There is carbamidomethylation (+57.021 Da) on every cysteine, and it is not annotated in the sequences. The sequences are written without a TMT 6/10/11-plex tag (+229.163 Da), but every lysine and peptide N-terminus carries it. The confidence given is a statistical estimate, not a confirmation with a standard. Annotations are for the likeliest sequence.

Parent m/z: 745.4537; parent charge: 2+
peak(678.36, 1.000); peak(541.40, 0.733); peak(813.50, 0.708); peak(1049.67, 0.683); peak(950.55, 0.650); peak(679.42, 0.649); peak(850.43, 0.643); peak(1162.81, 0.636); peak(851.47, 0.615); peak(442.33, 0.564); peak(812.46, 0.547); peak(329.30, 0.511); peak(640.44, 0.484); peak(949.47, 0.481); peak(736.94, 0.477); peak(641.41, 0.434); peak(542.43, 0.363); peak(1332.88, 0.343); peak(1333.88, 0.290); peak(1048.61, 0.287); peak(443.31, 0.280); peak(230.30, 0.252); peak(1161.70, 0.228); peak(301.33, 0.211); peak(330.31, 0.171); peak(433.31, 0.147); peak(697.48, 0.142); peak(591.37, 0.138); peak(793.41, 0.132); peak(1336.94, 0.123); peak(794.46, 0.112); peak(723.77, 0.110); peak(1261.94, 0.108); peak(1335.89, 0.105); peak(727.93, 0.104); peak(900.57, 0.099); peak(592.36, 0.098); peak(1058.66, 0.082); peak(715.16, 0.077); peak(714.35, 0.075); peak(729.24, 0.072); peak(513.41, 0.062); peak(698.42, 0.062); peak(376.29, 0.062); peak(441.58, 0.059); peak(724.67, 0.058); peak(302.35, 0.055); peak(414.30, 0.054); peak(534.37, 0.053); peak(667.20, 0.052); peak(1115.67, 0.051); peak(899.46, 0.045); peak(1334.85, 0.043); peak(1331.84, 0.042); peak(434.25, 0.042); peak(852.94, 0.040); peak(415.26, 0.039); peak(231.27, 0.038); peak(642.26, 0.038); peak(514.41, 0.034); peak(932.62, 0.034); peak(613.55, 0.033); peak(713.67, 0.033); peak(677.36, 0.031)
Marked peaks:
301.33 a1+
329.30 b1+
376.29 y1+
414.30 a2+
433.31 y2+
434.25 y2+ M+1
442.33 b2+
513.41 a3+
534.37 y3+
541.40 b3+
591.37 y4+
640.44 b4+
678.36 y5+
697.48 b5+
698.42 b5+ M+1
793.41 y6+
812.46 b6+
850.43 y7+
899.46 b7+
932.62 y8-NH3+
949.47 y8+
1048.61 y9+
1161.70 y10+
Suggested sequence: VIVVGDSGTGK
Conf.: 0.99
Formula: C60[13C]8H118N14[15N]2O20 | Intensity explained: 44% | Cleavages seen: 10 of 10 | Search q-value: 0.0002 | Measured neutral mass: 1488.893 Da | Order taken from the database: none

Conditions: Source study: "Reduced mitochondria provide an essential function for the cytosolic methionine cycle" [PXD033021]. Sampled organism(s): Paratrimastix pyriformis. Experimental condition: material: cells; tmt channels: differential centrifugation subcellular fractions (LOPIT). The peptides result from digestion with trypsin. Instrument and fragmentation method: Orbitrap Fusion, CID. Expect fragment mass errors of up to 0.5 m/z.